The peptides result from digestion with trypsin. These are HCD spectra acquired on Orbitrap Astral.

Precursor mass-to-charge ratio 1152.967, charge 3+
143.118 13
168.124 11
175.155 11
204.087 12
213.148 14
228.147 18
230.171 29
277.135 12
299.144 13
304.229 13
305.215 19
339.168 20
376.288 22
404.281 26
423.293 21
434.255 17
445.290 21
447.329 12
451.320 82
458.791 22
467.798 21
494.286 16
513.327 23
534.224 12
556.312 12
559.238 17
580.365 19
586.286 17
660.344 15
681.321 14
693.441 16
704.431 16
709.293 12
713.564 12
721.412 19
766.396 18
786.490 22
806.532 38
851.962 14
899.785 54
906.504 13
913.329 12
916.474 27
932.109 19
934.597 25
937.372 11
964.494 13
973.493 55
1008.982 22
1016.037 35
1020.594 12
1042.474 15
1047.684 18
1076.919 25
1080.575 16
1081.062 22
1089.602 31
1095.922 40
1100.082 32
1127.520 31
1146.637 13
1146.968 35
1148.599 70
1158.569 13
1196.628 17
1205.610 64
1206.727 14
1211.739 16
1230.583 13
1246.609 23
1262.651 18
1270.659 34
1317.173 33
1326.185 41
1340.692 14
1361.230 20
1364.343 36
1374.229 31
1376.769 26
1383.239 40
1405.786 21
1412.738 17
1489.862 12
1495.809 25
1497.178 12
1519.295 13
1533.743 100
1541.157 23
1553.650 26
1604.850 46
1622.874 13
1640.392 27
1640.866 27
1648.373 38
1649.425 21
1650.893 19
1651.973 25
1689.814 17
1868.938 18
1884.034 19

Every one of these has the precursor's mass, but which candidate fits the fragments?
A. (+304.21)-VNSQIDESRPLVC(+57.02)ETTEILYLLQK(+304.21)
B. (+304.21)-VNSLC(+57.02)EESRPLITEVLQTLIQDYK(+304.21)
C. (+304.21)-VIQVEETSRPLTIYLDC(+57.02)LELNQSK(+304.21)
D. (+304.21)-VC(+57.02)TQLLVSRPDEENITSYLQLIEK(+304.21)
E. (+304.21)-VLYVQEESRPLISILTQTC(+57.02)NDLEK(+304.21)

D, i.e. (+304.21)-VC(+57.02)TQLLVSRPDEENITSYLQLIEK(+304.21). b and y ions matched in the spectrum: 3 for A, 3 for B, 2 for C, 16 for D and 5 for E.

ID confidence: 99%
Matched peaks:
mz,ion
451.320,y1
580.365,y2
693.441,y3
806.532,y4
934.597,y5
467.798,y5^2
1047.684,y6
1884.034,y13
404.281,b1
906.504,b5
851.962,b12^2
916.474,b13^2
973.493,b14^2
1080.575,b16^2
1205.610,b18^2
1326.185,b20^2
458.791,y5-18^2
721.412,b10-17^2
964.494,b14-18^2
1196.628,b18-18^2
1317.173,b20-18^2
1374.229,b21-17^2
376.288,a1
1146.968,precursor-18^3
305.215,whole tag